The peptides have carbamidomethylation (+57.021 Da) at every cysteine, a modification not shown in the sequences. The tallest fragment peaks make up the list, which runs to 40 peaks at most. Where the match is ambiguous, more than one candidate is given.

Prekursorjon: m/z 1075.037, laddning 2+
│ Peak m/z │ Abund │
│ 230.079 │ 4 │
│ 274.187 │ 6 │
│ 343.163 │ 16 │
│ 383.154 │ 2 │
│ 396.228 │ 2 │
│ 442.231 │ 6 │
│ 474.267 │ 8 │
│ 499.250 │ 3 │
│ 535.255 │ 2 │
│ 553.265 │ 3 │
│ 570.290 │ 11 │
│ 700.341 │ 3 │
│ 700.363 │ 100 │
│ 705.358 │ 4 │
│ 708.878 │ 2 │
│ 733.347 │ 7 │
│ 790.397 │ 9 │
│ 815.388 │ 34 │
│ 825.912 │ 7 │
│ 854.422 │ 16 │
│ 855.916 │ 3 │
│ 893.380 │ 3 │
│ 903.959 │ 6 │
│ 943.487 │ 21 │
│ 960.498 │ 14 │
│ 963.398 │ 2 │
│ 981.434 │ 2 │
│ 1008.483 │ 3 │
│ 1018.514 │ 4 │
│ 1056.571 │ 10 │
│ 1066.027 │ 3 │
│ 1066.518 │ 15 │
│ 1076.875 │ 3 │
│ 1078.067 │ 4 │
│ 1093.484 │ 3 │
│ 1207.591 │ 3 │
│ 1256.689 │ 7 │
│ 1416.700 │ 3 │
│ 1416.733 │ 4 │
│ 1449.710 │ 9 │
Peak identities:
y2 +VR 274.19
y4 +AE 474.27
y6 +PE 700.36
y7 +D 815.39
y8 +K 943.49
y9 +L 1056.57
y11 +SL 1256.69
y12 +C 1416.70
y13 2+ +Y 790.40
y14 2+ +A 825.91
y15 2+ +G 854.42
y16 2+ +V 903.96
y17 2+ +L 960.50
b2 +ND 230.08
b3 +L 343.16
b4 +V 442.23
b5 +G 499.25
b6 +A 570.29
b7 +Y 733.35
b8 +C 893.38
b10 +SL 1093.48
b13 +LKD 1449.71
y12-NH3 2+ 700.34
b6-NH3 553.27
b9-NH3 963.40
a7 705.36
p-H2O 2+ 1066.03
p-NH3 2+ 1066.52
First choice: NDLVGAYCSLLKDPEAEVR 99%
Elemental formula: C92H149N25O32S
Monoisotopic mass: 2148.0521 Da
Matched intensity: 91%
Cleavages seen: 13 of 18
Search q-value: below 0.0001
Observed mass: 2148.059 Da

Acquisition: The sample comes from Adineta vaga. Experimental condition: material: whole animal soluble protein extract. Enzymatic digestion was performed using trypsin. The mass spectrometer used for acquisition was timsTOF Pro.